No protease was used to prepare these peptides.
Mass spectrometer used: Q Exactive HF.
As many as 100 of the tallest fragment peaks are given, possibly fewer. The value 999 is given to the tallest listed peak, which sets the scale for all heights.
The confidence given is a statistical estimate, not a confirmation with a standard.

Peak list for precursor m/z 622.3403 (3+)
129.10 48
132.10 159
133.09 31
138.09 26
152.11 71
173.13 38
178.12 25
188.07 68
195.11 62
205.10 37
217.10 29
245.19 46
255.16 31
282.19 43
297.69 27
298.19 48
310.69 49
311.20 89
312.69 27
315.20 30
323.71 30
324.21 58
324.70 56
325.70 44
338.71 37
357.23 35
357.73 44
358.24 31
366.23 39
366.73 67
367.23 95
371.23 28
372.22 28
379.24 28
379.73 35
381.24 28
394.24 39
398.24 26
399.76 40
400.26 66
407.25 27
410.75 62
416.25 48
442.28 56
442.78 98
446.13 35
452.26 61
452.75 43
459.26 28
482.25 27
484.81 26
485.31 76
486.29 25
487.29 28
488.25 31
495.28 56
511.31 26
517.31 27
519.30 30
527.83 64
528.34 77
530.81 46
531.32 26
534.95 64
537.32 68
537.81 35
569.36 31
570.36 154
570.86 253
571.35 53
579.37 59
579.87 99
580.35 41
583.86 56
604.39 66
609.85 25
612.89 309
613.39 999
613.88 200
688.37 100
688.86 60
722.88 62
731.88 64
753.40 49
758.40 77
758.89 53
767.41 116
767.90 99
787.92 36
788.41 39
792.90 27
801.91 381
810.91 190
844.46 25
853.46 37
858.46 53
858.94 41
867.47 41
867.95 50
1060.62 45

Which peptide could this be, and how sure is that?
SSKITHRIHWESASLL
Confidence: secure

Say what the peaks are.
{"132.10": "y1", "245.19": "y2", "398.24": "b4-H2O", "416.25": "b4", "517.31": "b5", "530.81": "b9++", "688.37": "b11++", "722.88": "b12-H2O++", "731.88": "b12++", "758.40": "b13-H2O++", "758.89": "b13-NH3++", "767.41": "b13++", "801.91": "b14-H2O++", "810.91": "b14++", "858.46": "b15-H2O++", "858.94": "b15-NH3++", "867.47": "b15++", "1060.62": "b9"}

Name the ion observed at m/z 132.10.
The peak at m/z 132.10 comes from y1, that is, the last residue (L), charge 1+.

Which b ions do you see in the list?
b4, b5, b9, b11, b12, b13, b14 and b15.

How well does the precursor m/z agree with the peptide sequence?
Theoretical m/z = 622.3391, thus error = +1.9 ppm.

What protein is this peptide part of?
Complement C3 (C3, P01024), residues 1304 to 1319.